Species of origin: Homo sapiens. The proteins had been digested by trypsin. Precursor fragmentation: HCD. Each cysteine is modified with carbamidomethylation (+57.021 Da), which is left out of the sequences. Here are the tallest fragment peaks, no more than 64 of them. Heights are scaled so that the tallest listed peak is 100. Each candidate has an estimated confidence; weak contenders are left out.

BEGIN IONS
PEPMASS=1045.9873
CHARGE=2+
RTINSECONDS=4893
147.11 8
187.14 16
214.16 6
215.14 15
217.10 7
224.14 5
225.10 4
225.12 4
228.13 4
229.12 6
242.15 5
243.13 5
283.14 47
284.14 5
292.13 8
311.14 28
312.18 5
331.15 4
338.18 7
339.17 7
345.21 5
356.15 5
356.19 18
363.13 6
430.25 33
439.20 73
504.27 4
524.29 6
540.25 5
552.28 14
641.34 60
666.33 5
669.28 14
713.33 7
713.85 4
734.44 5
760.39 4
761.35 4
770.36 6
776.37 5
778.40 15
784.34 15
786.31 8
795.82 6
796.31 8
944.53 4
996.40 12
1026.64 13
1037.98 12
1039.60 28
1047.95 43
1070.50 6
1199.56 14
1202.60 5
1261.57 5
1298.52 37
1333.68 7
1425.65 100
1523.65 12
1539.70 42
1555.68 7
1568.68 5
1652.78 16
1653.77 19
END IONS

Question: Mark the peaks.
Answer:
ion	m/z
y1 +K	147.11
y3 +PW	430.25
y5 +PN	641.34
y6 +H	778.40
y8 +YE	1070.50
y9 +E	1199.56
y11 +PE	1425.65
y11++	713.33
y12 +N	1539.70
y13 +I	1652.78
b2 +FY	311.14
b3 +Q	439.20
b4 +I	552.28
b5 +N	666.33
y12-H2O++	761.35
a2	283.14
a4	524.29
QI-CO internal	214.16
IN internal	228.13
QI internal	242.15
YQ internal	292.13
PEE internal	356.15
QIN internal	356.19
y13 isotope	1653.77

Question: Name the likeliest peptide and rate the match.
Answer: FYQINPEEYEHPNPWK
P(correct): 99%
Not ruled out: n/a